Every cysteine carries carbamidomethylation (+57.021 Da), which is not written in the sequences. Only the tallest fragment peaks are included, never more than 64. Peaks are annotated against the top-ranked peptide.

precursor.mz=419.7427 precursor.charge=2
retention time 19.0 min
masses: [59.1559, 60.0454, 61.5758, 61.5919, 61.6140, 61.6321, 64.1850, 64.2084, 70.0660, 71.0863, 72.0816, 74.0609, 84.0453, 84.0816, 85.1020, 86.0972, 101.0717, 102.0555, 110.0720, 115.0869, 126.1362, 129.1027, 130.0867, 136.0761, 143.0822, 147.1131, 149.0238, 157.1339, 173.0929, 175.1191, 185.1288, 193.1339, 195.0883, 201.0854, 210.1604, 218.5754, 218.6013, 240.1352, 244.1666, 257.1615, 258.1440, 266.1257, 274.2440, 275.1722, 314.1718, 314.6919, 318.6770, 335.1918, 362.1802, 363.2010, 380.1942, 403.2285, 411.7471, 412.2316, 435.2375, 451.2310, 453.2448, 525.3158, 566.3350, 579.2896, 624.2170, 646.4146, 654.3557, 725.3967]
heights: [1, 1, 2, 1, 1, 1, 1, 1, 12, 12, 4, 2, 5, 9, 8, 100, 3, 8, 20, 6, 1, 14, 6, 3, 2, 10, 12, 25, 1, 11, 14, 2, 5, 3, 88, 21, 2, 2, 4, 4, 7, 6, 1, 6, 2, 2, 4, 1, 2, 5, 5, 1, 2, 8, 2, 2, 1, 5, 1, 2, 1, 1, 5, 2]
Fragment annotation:
- y1, 147.1131
- y2, 275.1722
- y3, 412.2316
- y4, 525.3158
- y5, 654.3557
- y6, 725.3967
- y6 2+, 363.2010
- b2, 185.1288
- b3, 314.1718
- y1-H2O, 129.1027
- y1-NH3, 130.0867
- y2-H2O, 257.1615
- y2-NH3, 258.1440
- y5-H2O 2+, 318.6770
- a2, 157.1339
- int AE-CO, 173.0929
- int AE, 201.0854
- int HQ, 266.1257
- int ELH-H2O, 362.1802
- int ELH, 380.1942
- int AELH, 451.2310
- imm E-H2O, 84.0453
- imm K-NH3, 84.0816
- imm L/I, 86.0972
- imm Q, 101.0717
- imm E, 102.0555
- imm H, 110.0720
Putative IDs:
1) LAELHQK (0.99)
Calculated mass: 837.4709 Da; Precursor mass error: -0.0 ppm; Share of listed intensity explained: 55%; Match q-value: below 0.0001; Protein match: 5-aminolevulinate synthase (Alas, Q8T4G6); Taxon: Drosophila melanogaster; Residues the ladder does not order: none

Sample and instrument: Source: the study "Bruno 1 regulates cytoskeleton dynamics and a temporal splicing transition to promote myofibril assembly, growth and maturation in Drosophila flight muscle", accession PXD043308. Biological source: Drosophila melanogaster. Recorded for this sample: material: flight muscle. Protein cleavage by trypsin. Measured on Q Exactive HF (HCD).